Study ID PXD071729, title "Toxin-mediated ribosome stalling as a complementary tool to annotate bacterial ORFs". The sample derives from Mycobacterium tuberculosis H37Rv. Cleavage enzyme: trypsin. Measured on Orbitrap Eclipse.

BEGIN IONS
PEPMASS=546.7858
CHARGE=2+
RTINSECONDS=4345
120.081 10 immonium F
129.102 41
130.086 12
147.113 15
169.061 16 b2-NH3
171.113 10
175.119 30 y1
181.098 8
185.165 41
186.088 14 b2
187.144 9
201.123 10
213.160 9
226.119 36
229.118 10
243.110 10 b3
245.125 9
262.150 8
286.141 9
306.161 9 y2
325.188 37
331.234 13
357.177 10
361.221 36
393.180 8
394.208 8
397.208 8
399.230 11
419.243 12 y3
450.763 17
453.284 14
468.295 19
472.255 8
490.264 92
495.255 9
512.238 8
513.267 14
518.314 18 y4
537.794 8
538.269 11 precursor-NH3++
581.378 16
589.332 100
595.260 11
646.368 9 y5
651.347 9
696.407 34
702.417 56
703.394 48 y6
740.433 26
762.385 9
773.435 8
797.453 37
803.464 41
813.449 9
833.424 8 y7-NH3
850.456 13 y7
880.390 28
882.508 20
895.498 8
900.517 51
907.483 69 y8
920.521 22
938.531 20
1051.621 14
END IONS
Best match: GQGFGQVLMR
Match probability: 99%
Formula: C47H77N15O13S | Backbone bonds with an ion: 8 of 9 | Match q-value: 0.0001 | Protein match: GCN5-related N-acetyltransferase (Rv0133, P96810) | Species: Mycobacterium tuberculosis | Precursor neutral mass: 1091.557 Da | Order not shown by the fragments: G1-Q2
Probably mixed in: KVPQVSTPTLVEVSR (3+), giving y2 262.150, y3 361.221, b4 453.284, y4 490.264, y5 589.332, y6 702.417, b7 740.433, y7 803.464, y8 900.517, b9 938.531, b10 1051.621